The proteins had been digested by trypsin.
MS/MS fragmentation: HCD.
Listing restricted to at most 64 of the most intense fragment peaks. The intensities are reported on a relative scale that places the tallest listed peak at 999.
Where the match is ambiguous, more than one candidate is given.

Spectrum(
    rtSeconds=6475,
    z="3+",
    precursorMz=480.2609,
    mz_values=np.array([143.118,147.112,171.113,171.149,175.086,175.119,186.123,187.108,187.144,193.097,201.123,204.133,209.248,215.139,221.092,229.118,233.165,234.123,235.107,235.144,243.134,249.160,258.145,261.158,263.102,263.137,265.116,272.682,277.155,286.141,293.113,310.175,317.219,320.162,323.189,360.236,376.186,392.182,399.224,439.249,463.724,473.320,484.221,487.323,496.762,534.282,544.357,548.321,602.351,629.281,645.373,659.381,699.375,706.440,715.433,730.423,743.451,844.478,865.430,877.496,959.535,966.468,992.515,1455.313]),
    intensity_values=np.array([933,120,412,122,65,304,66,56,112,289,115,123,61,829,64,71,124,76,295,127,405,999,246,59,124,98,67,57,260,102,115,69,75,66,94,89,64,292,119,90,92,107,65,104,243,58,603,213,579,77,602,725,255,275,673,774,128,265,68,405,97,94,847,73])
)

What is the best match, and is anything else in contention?
AVYLDFADAIK[+57.0215]R
Confidence in the match: very likely

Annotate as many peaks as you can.
143.118 [a(2)], 171.113 [b(2)], 175.119 [y(1)], 272.682 [y(4)++], 360.236 [y(2)], 376.186 [int. LDF], 392.182 [int. YLD], 439.249 [y(7)++], 473.320 [y(3)], 496.762 [y(8)++], 544.357 [y(4)], 659.381 [y(5)], 730.423 [y(6)], 877.496 [y(7)], 992.515 [y(8)]

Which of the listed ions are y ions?
y1, y2, y3, y4, y5, y6, y7 and y8.

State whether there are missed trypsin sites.
The peptide contains none.

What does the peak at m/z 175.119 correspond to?
m/z 175.119 corresponds to y(1), i.e. the last residue (R), charge 1+.

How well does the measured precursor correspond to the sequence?
The deviation from the calculated m/z of 480.2611 is -0.5 ppm.